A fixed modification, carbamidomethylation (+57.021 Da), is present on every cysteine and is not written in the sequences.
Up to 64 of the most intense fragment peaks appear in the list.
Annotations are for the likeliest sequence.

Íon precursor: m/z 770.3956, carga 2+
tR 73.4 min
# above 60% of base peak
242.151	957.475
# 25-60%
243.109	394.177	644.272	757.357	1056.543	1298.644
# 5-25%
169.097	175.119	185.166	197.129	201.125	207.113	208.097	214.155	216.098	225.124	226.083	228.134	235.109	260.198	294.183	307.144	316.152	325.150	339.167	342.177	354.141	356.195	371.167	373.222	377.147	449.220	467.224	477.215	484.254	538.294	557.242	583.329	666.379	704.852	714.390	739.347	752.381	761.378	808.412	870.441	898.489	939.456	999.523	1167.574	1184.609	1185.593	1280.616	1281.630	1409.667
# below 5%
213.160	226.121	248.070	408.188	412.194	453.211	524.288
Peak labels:
y2 307.14
y3 394.18
y4 557.24
y5 644.27
y6 757.36
y7 870.44
y8 957.48
y9 1056.54
y10 1184.61
y11 1298.64
b2 242.15
b3 356.20
b4 484.25
y3-NH3 377.15
y6-H2O 739.35
y8-H2O 939.46
y10-NH3 1167.57
y11-NH3 1281.63
y12-NH3 1409.67
y12-H2O++ 704.85
b2-NH3 225.12
b3-NH3 339.17
b4-NH3 467.22
a2 214.16
internal SI 201.13
internal QV 228.13
internal QN 243.11
internal SC 248.07
internal NQV 342.18
internal QNQ 371.17
Sequences that fit:
#1 LQNQVSILSYSCK: 99%
Formula: C66H110N18O22S
Monoisotopic mass: 1538.7763 Da
Precursor error: +0.2 ppm
Observed mass: 1538.777 Da
Stretches of unproven order: L1-Q2, C12-K13

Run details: The sample analysed here came from Bombyx mori. Sample details: material: whole animal; time: pupa, day 3 post-pupation; stage: pupa. Proteins were cut into peptides with trypsin. The spectra come from Orbitrap Exploris 480, and fragmentation was by HCD.